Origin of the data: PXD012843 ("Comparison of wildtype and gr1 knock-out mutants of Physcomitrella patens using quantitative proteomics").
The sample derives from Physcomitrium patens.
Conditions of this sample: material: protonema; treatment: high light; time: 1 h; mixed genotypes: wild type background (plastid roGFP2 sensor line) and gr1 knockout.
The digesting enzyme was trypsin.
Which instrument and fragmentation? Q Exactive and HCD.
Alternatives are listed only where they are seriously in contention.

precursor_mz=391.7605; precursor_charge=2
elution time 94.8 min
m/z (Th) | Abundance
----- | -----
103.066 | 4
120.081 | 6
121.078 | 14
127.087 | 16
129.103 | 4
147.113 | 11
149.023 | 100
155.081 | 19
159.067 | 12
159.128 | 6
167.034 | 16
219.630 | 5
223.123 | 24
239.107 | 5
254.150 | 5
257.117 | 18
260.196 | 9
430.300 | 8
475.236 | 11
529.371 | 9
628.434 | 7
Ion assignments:
y1 +K 147.113
y2 +L 260.196
y4 +GI 430.300
y5 +V 529.371
y6 +V 628.434
b2 +GP 155.081
b3 +V 254.150
y1-H2O 129.103
a2 127.087
Suggested sequence: GPVVGILK - 99%
Mods: none
Molecular formula: C37H67N9O9
Mass error: +0.3 ppm
Explained intensity: 29%
Observed mass: 781.506 Da
Residues the ladder does not order: G1-P2, G5-I6